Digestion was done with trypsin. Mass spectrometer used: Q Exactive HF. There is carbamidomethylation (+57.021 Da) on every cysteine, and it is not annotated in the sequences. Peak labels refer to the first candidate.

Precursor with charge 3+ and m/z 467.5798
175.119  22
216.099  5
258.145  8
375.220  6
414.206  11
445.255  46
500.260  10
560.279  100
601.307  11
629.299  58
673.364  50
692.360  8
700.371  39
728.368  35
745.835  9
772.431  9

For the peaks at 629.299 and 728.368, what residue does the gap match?
A residue mass of 99.068, that of valine (V), matches the observed gap of 99.069.

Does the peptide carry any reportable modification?
No, none.

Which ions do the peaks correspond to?
175.119,y1 +R
445.255,y4 +AQA
560.279,y5 +D
673.364,y6 +L
772.431,y7 +V
414.206,b4
629.299,b6 +SQ
728.368,b7 +V
601.307,a6
700.371,a7
216.099,int SQ

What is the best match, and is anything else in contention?
GRAESQVLDAQAR
Confidence in the match: high

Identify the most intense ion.
The annotation at m/z 560.279 is y5, which stands for the last 5 residues (DAQAR), charge 1+.